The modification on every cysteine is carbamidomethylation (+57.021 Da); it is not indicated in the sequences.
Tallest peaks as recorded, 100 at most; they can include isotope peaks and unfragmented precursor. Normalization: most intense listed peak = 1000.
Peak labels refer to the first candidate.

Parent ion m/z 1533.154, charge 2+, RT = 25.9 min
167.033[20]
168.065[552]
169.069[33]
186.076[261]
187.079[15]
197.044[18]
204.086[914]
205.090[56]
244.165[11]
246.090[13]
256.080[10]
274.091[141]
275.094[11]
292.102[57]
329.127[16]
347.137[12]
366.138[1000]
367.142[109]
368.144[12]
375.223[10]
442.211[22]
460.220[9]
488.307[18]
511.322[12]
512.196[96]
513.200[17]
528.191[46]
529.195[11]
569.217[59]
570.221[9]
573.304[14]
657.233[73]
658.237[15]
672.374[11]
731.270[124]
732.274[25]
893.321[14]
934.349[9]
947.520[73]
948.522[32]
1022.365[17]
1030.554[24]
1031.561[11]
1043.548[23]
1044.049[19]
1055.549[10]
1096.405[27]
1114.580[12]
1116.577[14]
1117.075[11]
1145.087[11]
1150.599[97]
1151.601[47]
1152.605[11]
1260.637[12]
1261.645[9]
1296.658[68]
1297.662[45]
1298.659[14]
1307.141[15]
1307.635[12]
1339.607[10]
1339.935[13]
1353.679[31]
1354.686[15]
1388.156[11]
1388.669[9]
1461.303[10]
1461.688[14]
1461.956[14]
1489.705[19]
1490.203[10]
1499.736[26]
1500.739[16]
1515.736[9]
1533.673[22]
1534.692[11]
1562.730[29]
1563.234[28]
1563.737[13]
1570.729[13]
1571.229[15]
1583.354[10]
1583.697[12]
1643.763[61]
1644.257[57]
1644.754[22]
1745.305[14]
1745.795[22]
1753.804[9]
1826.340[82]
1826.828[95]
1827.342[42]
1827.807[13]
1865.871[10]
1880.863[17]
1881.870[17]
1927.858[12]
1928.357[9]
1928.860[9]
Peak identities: 168.065 [oxonium HexNAc-2H2O], 169.069 [oxonium HexNAc-2H2O 13C], 186.076 [oxonium HexNAc-H2O], 187.079 [oxonium HexNAc-H2O 13C], 204.086 [oxonium HexNAc], 205.090 [oxonium HexNAc 13C], 246.090 [b2], 329.127 [b3-18], 347.137 [b3], 366.138 [oxonium HexHexNAc], 367.142 [oxonium HexHexNAc 13C], 368.144 [oxonium HexHexNAc 13C2], 375.223 [y3], 442.211 [b4-18], 488.307 [y4], 512.196 [oxonium HexHexNAcFuc], 513.200 [oxonium HexHexNAcFuc 13C], 528.191 [oxonium Hex2HexNAc], 529.195 [oxonium Hex2HexNAc 13C], 573.304 [b5], 672.374 [b6], 947.520 [Y0], 948.522 [Y0 13C], 1150.599 [Y1], 1151.601 [Y1 13C], 1152.605 [Y1 13C2], 1296.658 [Y1+Fuc], 1297.662 [Y1+Fuc 13C], 1298.659 [Y1+Fuc 13C2], 1353.679 [Y2], 1354.686 [Y2 13C], 1499.736 [Y2+Fuc], 1500.739 [Y2+Fuc 13C]
Proposed peptides:
1. NMTLLVEK carrying about 2118 Da of N-glycan of unsettled composition [90%]

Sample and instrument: Digestion enzyme: trypsin. The technique used to fragment the peptides was HCD.